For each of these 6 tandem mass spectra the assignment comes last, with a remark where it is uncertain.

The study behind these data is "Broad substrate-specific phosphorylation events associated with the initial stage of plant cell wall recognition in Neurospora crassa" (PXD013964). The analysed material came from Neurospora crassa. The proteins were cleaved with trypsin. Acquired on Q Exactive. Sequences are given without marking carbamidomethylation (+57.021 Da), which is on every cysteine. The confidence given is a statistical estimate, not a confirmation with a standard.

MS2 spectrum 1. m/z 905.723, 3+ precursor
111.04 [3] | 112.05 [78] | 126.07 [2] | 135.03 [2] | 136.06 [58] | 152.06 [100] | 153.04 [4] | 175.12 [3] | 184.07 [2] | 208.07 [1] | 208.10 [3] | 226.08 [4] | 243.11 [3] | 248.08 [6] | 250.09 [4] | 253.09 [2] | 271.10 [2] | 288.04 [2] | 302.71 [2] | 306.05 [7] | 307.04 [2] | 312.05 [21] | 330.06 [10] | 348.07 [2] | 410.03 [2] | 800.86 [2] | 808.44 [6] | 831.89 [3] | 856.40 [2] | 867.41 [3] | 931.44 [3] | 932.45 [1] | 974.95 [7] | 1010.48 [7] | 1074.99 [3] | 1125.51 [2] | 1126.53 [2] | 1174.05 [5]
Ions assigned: 175.12 y1 +R, 831.89 y17^2, 867.41 y18^2 +A, 931.44 y20^2 +GA, 974.95 y21^2 +S, 1010.48 y22^2 +A, 1074.99 y23^2 +E, 1125.51 y24^2 +T, 1174.05 y25^2 +P, 184.07 b2-H2O, 271.10 b3-H3PO4
Proposed peptide: NSS(+79.97)PTEASGAAGSTETTSGGSSRPGPER
Conf.: about even, 60%
Other possibilities: NS(+79.97)SPTEASGAAGSTETTSGGSSRPGPER (less likely, 30%)
The site of the modification is ambiguous.

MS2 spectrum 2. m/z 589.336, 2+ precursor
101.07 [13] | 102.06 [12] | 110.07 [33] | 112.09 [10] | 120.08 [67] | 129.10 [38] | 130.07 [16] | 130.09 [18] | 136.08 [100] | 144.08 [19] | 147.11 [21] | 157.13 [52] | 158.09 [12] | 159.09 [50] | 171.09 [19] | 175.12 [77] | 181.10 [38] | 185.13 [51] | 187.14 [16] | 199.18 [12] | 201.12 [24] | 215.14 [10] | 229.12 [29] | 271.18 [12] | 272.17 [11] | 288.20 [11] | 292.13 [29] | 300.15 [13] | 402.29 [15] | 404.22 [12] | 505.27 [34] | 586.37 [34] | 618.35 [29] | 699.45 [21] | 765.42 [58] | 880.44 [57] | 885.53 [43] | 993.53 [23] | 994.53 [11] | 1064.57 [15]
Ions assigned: 175.12 y1 +R, 404.22 y3 +QT, 505.27 y4 +T, 618.35 y5 +L, 765.42 y6 +F, 880.44 y7 +D, 993.53 y8 +I, 1064.57 y9 +A, 185.13 b2 +LA, 158.09 y1-NH3, 157.13 a2, 187.14 internal LT-CO, 201.12 internal ID-CO, 215.14 internal LT, 229.12 internal ID, 300.15 internal AID, 101.07 imm Q, 112.09 imm R-NH3, 120.08 imm F
Proposed peptide: LAIDFLTQTR
Conf.: almost certain, 99%
Other possibilities: none in contention

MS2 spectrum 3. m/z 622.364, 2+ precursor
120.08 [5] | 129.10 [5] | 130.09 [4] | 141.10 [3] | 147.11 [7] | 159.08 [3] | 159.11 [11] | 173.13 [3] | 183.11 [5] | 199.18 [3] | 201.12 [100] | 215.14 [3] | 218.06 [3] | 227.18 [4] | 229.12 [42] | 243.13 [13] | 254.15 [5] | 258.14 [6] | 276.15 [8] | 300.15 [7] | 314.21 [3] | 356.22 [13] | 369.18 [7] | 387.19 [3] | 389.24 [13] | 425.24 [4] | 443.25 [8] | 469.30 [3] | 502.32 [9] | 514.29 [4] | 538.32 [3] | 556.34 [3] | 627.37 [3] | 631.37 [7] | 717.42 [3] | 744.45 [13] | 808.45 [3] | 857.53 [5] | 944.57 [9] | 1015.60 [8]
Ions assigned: 147.11 y1 +K, 276.15 y2 +E, 389.24 y3 +L, 502.32 y4 +I, 631.37 y5 +E, 744.45 y6 +L, 857.53 y7 +L, 944.57 y8 +S, 1015.60 y9 +A, 229.12 b2 +DL, 300.15 b3 +A, 387.19 b4 +S, 129.10 y1-H2O, 130.09 y1-NH3, 258.14 y2-H2O, 556.34 y10-NH3^2, 369.18 b4-H2O, 201.12 a2, 159.08 internal AS, 199.18 internal LL-CO, 215.14 internal LE-CO, 227.18 internal LL, 243.13 internal LE, 314.21 internal SLL, 356.22 internal LLE, 443.25 internal SLLE, 469.30 internal LLEI
Proposed peptide: DLASLLEILEK
Conf.: almost certain, 99%
Other possibilities: none in contention

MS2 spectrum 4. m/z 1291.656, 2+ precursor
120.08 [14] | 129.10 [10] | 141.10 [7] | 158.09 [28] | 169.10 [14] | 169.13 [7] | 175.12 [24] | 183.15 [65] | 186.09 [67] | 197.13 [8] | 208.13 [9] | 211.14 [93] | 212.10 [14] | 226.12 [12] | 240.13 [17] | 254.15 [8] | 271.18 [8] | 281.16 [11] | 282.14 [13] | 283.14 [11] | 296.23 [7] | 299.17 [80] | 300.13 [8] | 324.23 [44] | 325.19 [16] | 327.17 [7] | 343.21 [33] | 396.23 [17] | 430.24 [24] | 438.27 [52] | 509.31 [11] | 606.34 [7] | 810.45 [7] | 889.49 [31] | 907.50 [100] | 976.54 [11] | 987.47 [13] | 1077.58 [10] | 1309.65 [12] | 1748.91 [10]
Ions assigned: 175.12 y1 +R, 343.21 y3 +PA, 430.24 y4 +S, 810.45 y8, 907.50 y9 +P, 186.09 b2 +NA, 299.17 b3 +I, 396.23 b4 +P, 509.31 b5 +I, 889.49 y9-H2O, 976.54 y10-H3PO4, 1077.58 y11-H3PO4, 1309.65 y13-H3PO4, 1748.91 y18-H3PO4, 281.16 b3-H2O, 282.14 b3-NH3, 158.09 a2, 271.18 a3, 141.10 internal PA-CO, 169.10 internal PA, 183.15 internal IP-CO, 211.14 internal IP, 212.10 internal NP, 283.14 internal NPA, 324.23 internal IPI, 325.19 internal INP, 327.17 internal PATG, 438.27 internal PIIN
Proposed peptide: NAIPIINPATGITMTS(+79.97)PPPSVSPAR
Conf.: highly likely, 95%
Other possibilities: none in contention

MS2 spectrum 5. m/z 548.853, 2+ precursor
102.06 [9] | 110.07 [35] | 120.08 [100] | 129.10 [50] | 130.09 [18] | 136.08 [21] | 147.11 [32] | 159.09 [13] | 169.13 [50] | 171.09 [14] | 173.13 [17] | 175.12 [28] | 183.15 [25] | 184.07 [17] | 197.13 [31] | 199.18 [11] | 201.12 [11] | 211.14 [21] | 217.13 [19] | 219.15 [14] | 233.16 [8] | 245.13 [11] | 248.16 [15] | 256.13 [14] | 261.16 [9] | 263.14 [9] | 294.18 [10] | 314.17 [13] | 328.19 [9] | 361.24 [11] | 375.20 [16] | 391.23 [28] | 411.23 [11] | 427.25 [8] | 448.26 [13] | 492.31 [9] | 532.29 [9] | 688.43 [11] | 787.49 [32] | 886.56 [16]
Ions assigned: 147.11 y1 +K, 248.16 y2 +T, 361.24 y3 +L, 688.43 y6 +DVL, 787.49 y7 +V, 886.56 y8 +V, 492.31 y9^2 +P, 211.14 b2 +LP, 129.10 y1-H2O, 130.09 y1-NH3, 183.15 a2, 314.17 internal VVD, 328.19 internal DVL, 411.23 internal PVVD, 427.25 internal VDVL
Proposed peptide: LPVVDVLLTK
Conf.: almost certain, 99%
Other possibilities: none in contention

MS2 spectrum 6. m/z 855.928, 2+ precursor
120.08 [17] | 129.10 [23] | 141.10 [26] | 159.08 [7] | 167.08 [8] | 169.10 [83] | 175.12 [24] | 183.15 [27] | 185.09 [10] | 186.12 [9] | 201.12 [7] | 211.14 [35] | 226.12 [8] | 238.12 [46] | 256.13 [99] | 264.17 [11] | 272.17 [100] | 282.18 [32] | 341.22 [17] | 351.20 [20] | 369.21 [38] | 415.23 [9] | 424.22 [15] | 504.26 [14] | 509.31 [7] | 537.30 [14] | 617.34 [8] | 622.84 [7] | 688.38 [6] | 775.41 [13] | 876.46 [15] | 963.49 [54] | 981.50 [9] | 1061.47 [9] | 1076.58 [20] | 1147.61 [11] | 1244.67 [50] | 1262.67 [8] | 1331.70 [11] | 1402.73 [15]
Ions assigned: 175.12 y1 +R, 272.17 y2 +P, 1061.47 y9, 211.14 b2 +IP, 282.18 b3 +A, 369.21 b4 +S, 537.30 b6 +PA, 504.26 y4-H3PO4, 617.34 y5-H3PO4, 688.38 y6-H3PO4, 775.41 y7-H3PO4, 876.46 y8-H3PO4, 963.49 y9-H3PO4, 1076.58 y10-H3PO4, 1147.61 y11-H3PO4, 1244.67 y12-H3PO4, 622.84 y12-H3PO4^2, 1331.70 y13-H3PO4, 1402.73 y14-H3PO4, 264.17 b3-H2O, 351.20 b4-H2O, 183.15 a2, 509.31 a6, 141.10 internal PA-CO, 159.08 internal AS, 167.08 internal SP-H2O, 169.10 internal PA, 185.09 internal SP, 201.12 internal IS, 238.12 internal PAS-H2O, 256.13 internal PAS, 424.22 internal PASPA
Proposed peptide: IPASPAISTSALYS(+79.97)PR
Conf.: almost certain, 99%
Other possibilities: none in contention